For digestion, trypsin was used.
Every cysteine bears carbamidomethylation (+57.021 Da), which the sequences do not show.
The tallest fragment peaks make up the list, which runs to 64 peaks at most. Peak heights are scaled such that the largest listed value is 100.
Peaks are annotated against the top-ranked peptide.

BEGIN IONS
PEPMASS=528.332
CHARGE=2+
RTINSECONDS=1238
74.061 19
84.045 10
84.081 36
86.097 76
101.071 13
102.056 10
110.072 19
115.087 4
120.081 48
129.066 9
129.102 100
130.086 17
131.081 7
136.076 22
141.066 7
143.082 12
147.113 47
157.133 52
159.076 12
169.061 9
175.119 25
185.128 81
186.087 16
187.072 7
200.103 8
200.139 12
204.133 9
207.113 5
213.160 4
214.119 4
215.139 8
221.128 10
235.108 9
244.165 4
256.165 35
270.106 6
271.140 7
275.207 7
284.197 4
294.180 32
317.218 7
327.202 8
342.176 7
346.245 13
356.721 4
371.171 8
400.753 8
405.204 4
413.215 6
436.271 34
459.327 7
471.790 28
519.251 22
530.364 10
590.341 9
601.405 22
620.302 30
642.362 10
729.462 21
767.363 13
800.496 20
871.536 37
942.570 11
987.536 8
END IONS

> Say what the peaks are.
y1 (147.113), y2 (275.207), y3 (346.245), y4 (459.327), y5 (530.364), y6 (601.405), y7 (729.462), y8 (800.496), y8++ (400.753), y9 (871.536), y9++ (436.271), y10 (942.570), y10++ (471.790), b2 (185.128), b3 (256.165), b4 (327.202), y1-H2O (129.102), y1-NH3 (130.086), y7-NH3++ (356.721), a2 (157.133), internal AA-CO (115.087), internal AA (143.082), internal AQ (200.103), internal AK (200.139), internal AAA (214.119), internal AAQ (271.140), internal AAAQ (342.176), imm(Q-NH3) (84.045), imm(K-NH3) (84.081), imm(L/I) (86.097), imm(Q) (101.071)

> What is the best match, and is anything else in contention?
LAAAQAAIAKK
Confidence in the match: 99%

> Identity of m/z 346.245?
The ion at m/z 346.245 is y3, corresponding to the last 3 residues (AKK), charge 1+.